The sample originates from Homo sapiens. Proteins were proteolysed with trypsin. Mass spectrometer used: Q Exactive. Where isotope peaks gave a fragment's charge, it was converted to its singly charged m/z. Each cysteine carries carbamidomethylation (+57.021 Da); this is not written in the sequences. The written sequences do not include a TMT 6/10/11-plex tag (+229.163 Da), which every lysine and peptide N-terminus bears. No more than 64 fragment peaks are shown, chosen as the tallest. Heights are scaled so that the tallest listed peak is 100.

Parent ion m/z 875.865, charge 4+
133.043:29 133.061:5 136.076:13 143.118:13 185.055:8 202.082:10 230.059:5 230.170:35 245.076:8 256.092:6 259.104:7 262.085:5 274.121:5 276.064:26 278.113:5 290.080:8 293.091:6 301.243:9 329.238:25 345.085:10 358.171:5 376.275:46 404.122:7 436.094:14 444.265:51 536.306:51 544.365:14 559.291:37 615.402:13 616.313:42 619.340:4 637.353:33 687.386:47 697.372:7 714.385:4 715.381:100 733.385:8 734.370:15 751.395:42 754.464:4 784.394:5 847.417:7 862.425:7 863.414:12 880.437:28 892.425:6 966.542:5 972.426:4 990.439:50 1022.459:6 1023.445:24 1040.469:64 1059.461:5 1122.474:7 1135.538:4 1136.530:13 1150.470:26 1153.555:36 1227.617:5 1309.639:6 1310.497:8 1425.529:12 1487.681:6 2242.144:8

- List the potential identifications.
  VN(+0.98)DGVCDCCDGTDEYNSGVICENTCK
Confidence: 99%

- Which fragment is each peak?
  y1 376.275; y2 536.306; y3 637.353; y4 751.395; y5 880.437; y6 1040.469; y7 1153.555; y9 1309.639; b1 329.238; b2 444.265; b3 559.291; b4 616.313; b5 715.381; b7 990.439; b8 1150.470; b9 1310.497; b10 1425.529; y3-H2O 619.340; y4-H2O 733.385; y4-NH3 734.370; y5-H2O 862.425; y5-NH3 863.414; y6-H2O 1022.459; y6-NH3 1023.445; y7-H2O 1135.538; y7-NH3 1136.530; b5-H2O 697.372; b7-H2O 972.426; a1 301.243; a5 687.386; a8 1122.474; int(NS) 202.082; int(DE) 245.076; int(NSG) 259.104; int(TC) 262.085; int(IC) 274.121; int(CD) 276.064; int(YN) 278.113; int(CE) 290.080; int(NSGV) 358.171; int(CEN) 404.122; int(CDC) 436.094; imm(C(cam)) 133.043; imm(Y) 136.076; cleaved tag 230.170

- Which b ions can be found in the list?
  b1, b2, b3, b4, b5, b7, b8, b9 and b10.

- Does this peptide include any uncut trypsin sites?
  No, none.

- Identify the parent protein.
  Glucosidase 2 subunit beta (PRKCSH, P14314), residues 92 to 117.

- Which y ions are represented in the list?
  y1, y2, y3, y4, y5, y6, y7 and y9.